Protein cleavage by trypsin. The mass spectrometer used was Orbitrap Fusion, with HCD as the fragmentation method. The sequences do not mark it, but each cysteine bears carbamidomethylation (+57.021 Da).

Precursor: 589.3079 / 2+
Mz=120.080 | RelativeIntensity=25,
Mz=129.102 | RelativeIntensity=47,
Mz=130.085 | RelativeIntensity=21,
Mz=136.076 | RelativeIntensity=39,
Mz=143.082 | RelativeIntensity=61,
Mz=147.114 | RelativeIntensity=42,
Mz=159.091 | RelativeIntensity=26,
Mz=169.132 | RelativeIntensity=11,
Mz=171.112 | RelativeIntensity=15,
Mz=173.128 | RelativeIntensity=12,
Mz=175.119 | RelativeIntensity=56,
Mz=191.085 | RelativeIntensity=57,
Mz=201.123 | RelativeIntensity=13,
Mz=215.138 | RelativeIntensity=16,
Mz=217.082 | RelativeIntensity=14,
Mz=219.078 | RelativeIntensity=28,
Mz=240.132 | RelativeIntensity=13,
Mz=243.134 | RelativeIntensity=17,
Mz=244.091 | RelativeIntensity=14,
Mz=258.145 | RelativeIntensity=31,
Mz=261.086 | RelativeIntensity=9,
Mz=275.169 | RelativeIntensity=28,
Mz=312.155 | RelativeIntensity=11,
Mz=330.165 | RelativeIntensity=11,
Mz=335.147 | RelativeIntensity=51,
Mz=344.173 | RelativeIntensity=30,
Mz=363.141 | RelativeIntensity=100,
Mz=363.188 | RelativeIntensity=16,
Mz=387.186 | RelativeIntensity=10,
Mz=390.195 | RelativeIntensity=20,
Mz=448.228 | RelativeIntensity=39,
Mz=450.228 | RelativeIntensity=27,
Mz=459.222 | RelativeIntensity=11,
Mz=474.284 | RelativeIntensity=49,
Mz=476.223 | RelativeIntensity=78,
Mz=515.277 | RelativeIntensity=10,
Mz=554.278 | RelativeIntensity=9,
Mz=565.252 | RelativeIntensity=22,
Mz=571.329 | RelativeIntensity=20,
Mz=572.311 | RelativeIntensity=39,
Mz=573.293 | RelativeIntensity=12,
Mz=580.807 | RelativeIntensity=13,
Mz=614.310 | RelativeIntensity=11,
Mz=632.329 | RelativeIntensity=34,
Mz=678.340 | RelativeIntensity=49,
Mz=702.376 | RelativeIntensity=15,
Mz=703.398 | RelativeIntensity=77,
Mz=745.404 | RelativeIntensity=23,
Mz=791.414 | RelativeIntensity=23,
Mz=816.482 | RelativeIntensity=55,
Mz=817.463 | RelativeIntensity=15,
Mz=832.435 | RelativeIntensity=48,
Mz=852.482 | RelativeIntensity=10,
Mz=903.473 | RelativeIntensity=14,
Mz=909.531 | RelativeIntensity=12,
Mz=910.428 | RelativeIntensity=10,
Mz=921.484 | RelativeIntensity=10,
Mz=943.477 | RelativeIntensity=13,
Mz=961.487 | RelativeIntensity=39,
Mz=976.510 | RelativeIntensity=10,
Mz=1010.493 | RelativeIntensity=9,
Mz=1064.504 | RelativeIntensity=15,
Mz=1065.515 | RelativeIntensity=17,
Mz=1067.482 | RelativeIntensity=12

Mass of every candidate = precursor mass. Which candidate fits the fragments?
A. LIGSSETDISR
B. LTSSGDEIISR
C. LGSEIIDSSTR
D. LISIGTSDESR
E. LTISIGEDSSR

C, which is LGSEIIDSSTR. b and y ions that find a matching peak: 3 for A, 3 for B, 9 for C, 3 for D and 3 for E.

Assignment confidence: 99%
Matched peaks: 171.112 (b2), 175.119 (y1), 240.132 (b3-H2O), 258.145 (b3), 387.186 (b4), 450.228 (y4), 565.252 (y5), 678.340 (y6), 791.414 (y7), 1064.504 (y10), 1065.515 (y10 13C)